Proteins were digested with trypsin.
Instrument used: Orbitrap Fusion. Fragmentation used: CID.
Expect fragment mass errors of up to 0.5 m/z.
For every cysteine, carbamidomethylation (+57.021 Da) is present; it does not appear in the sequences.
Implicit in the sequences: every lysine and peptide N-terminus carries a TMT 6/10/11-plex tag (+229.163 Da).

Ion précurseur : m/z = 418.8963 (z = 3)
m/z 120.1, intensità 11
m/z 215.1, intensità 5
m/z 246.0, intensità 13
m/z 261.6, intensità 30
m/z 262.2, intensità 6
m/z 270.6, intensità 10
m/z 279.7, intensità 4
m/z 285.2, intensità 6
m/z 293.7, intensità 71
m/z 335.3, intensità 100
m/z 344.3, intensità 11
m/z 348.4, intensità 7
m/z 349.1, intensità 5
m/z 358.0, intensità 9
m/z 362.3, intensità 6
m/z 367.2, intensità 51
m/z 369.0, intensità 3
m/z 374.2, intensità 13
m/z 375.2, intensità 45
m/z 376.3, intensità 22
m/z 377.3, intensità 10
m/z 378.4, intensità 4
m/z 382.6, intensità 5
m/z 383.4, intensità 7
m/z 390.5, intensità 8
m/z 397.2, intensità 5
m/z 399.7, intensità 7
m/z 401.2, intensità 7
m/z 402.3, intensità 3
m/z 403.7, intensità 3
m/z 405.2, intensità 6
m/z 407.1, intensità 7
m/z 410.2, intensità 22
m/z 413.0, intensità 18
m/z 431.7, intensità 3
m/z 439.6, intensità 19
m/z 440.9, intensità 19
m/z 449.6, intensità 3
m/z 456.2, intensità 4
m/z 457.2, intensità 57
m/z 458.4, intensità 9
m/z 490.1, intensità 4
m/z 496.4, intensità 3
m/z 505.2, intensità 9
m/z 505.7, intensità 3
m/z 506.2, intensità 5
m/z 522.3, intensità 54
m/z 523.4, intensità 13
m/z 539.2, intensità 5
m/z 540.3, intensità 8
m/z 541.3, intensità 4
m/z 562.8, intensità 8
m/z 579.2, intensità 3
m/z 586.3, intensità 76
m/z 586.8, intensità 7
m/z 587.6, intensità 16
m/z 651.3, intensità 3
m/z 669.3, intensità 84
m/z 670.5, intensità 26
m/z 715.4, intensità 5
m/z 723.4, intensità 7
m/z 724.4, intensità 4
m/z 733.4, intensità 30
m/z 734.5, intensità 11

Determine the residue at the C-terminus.
R, arginine.

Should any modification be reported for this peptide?
Negative.

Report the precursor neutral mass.
Take the m/z, subtract 1.00728, multiply what remains by 3, and you get 1253.667 Da.

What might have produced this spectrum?
- NIEFFEAR (0.99)

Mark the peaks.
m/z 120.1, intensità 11 imm. F
m/z 215.1, intensità 5 ?
m/z 246.0, intensità 13 y(2)
m/z 261.6, intensità 30 y(4) 2+
m/z 262.2, intensità 6 ?
m/z 270.6, intensità 10 ?
m/z 279.7, intensità 4 ?
m/z 285.2, intensità 6 ?
m/z 293.7, intensità 71 ?
m/z 335.3, intensità 100 y(5) 2+
m/z 344.3, intensità 11 b(1)
m/z 348.4, intensità 7 ?
m/z 349.1, intensità 5 ?
m/z 358.0, intensità 9 ?
m/z 362.3, intensità 6 ?
m/z 367.2, intensità 51 b(4) 2+
m/z 369.0, intensità 3 ?
m/z 374.2, intensità 13 ?
m/z 375.2, intensità 45 y(3)
m/z 376.3, intensità 22 ?
m/z 377.3, intensità 10 ?
m/z 378.4, intensità 4 ?
m/z 382.6, intensità 5 ?
m/z 383.4, intensità 7 ?
m/z 390.5, intensità 8 ?
m/z 397.2, intensità 5 ?
m/z 399.7, intensità 7 y(6) 2+
m/z 401.2, intensità 7 ?
m/z 402.3, intensità 3 ?
m/z 403.7, intensità 3 ?
m/z 405.2, intensità 6 ?
m/z 407.1, intensità 7 ?
m/z 410.2, intensità 22 ?
m/z 413.0, intensità 18 p-H2O 3+
m/z 431.7, intensità 3 ?
m/z 439.6, intensità 19 ?
m/z 440.9, intensità 19 b(5) 2+
m/z 449.6, intensità 3 ?
m/z 456.2, intensità 4 y(7) 2+
m/z 457.2, intensità 57 b(2)
m/z 458.4, intensità 9 b(2) 13C
m/z 490.1, intensità 4 ?
m/z 496.4, intensità 3 ?
m/z 505.2, intensità 9 b(6) 2+ or y(4)-NH3
m/z 505.7, intensità 3 ?
m/z 506.2, intensità 5 ?
m/z 522.3, intensità 54 y(4)
m/z 523.4, intensità 13 y(4) 13C
m/z 539.2, intensità 5 ?
m/z 540.3, intensità 8 ?
m/z 541.3, intensità 4 ?
m/z 562.8, intensità 8 ?
m/z 579.2, intensità 3 ?
m/z 586.3, intensità 76 b(3)
m/z 586.8, intensità 7 ?
m/z 587.6, intensità 16 ?
m/z 651.3, intensità 3 y(5)-H2O
m/z 669.3, intensità 84 y(5)
m/z 670.5, intensità 26 y(5) 13C
m/z 715.4, intensità 5 b(4)-H2O
m/z 723.4, intensità 7 ?
m/z 724.4, intensità 4 ?
m/z 733.4, intensità 30 b(4)
m/z 734.5, intensità 11 b(4) 13C

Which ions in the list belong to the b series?
b1, b2, b3, b4 and b5.

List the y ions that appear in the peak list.
y2, y3, y4, y5, y6 and y7.

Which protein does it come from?
Large ribosomal subunit protein bL9 (rplI, P0A7R3), residues 43 to 50.